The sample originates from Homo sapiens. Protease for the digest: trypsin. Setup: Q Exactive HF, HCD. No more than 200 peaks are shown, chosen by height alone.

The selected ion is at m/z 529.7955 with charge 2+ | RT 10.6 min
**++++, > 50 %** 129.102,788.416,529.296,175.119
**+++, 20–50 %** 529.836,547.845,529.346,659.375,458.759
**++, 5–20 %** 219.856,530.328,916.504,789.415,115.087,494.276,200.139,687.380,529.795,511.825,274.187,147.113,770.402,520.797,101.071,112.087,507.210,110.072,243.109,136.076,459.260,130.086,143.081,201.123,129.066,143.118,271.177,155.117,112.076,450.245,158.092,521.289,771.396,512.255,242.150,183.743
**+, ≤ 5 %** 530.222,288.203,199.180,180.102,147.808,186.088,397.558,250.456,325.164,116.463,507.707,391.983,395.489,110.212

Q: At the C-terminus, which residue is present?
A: The residue is arginine (R).

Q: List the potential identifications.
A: AAKEEELLR
Assignment confidence: 99%

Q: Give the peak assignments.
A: 112.087 = imm(R-NH3); 115.087 = a(2); 143.081 = b(2); 158.092 = y(1)-NH3; 175.119 = y(1); 200.139 = int(AK); 271.177 = b(3); 288.203 = y(2); 450.245 = y(7)-NH3^2; 458.759 = y(7)^2; 459.260 = y(7)^2 M+1; 494.276 = y(8)^2; 520.797 = precursor-H2O^2; 521.289 = precursor-NH3^2; 529.795 = precursor^2; 659.375 = y(5); 770.402 = y(6)-H2O; 771.396 = b(7); 788.416 = y(6); 789.415 = y(6) M+1; 916.504 = y(7)